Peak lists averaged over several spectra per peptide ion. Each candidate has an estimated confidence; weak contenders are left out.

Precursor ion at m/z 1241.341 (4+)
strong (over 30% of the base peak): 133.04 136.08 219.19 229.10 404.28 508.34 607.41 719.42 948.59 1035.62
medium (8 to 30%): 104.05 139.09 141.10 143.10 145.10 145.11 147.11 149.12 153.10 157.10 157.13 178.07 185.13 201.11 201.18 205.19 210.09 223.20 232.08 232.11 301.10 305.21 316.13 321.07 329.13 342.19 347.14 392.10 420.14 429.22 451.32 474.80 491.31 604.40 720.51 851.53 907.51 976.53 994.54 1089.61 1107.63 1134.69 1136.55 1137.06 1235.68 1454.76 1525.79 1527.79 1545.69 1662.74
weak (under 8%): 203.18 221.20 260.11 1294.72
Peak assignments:
y1 +K(itraq8)	451.32
y2 +G	508.34
y3 +V	607.41
y5 +MI	851.53
y6 +P	948.59
y6++	474.80
y7 +S	1035.62
y8 +V	1134.69
y9 +C(cam)	1294.72
y10 +C(cam)	1454.76
y11 +A	1525.79
b1 +(itraq8)-V	404.28
b2 +S	491.31
b3 +I	604.40
b4 +D	719.42
b6 +TS	907.51
b7 +S	994.54
b8 +L	1107.63
b9 +Q	1235.68
b11 +YE	1527.79
b17++	1136.55
b24++	1545.69
b26++ +YA	1662.74
b7-H2O	976.53
b8-H2O	1089.61
int. VG	157.10
int. AI-CO	157.13
int. AI	185.13
int. PM-CO	201.11
int. PM	229.10
int. AC(cam)	232.08
int. C(cam)V-CO	232.11
int. C(cam)V	260.11
int. SPM	316.13
int. C(cam)C(cam)	321.07
int. C(cam)VS-H2O	329.13
int. PMI	342.19
int. C(cam)VS	347.14
int. AC(cam)C(cam)	392.10
int. C(cam)C(cam)V	420.14
int. SPMI	429.22
imm. M	104.05
imm. C(cam)	133.04
imm. Y	136.08
intact tag	305.21
b17++ M+1	1137.06
Matches:
  (itraq8)-VSIDTSSLQYENDDLMRPDFNN(deam)DDYAIAC(cam)C(cam)VSPMIVGK(itraq8) | 45%
  (itraq8)-VSIDTSSLQYENDDLMRPDFN(deam)NDDYAIAC(cam)C(cam)VSPMIVGK(itraq8) | 45%
  (itraq8)-VSIDTSSLQYEN(deam)DDLMRPDFNNDDYAIAC(cam)C(cam)VSPMIVGK(itraq8) | 5%
Positional isomers that this scan does not fully resolve.
From protein: Formate acetyltransferase 1 (pflB, P09373) | Residues: 391-428 | Taxon: Escherichia coli

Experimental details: Taxon: Escherichia coli. The fragmentation method was HCD.